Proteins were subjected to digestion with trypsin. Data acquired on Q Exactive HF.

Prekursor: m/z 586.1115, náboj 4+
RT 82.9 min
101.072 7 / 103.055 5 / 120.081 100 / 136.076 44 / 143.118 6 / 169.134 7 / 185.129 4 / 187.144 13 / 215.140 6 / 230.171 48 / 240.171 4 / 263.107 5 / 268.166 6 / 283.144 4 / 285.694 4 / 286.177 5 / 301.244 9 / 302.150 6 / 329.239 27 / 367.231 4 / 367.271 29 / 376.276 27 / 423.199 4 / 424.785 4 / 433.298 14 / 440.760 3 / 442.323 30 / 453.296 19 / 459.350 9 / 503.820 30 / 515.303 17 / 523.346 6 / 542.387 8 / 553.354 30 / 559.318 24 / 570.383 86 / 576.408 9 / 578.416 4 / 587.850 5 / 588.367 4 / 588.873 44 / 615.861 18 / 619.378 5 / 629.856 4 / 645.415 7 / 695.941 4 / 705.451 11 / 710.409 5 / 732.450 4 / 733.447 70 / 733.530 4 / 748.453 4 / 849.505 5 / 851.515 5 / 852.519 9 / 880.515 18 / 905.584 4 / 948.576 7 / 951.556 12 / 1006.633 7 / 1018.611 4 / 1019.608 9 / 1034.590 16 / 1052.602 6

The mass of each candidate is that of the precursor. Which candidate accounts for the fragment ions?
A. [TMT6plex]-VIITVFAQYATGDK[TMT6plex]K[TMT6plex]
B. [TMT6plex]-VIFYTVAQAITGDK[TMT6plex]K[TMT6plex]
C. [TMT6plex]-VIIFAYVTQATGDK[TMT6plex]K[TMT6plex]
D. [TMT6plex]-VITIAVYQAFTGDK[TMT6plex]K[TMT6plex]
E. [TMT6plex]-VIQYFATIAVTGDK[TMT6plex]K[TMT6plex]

Candidate E: [TMT6plex]-VIQYFATIAVTGDK[TMT6plex]K[TMT6plex].

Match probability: 99%
Peak identities:
y(1) 376.276
y(2) 733.530
y(2) 2+ 367.271
y(3) 2+ 424.785
y(4) 905.584
y(4) 2+ 453.296
y(5) 1006.633
y(5) 2+ 503.820
y(6) 2+ 553.354
y(7) 2+ 588.873
y(8) 2+ 645.415
y(9) 2+ 695.941
b(1) 329.239
b(2) 442.323
b(3) 570.383
b(4) 733.447
b(5) 880.515
b(6) 951.556
b(7) 1052.602
b(7)-H2O 1034.590
a(1) 301.244
a(3) 542.387
a(4) 705.451
a(5) 852.519
internal IA 185.129
internal TI-CO 187.144
internal TI 215.140
internal ATI-H2O 268.166
internal ATI 286.177
imm Q 101.072
imm F 120.081
imm Y 136.076
intact tag 230.171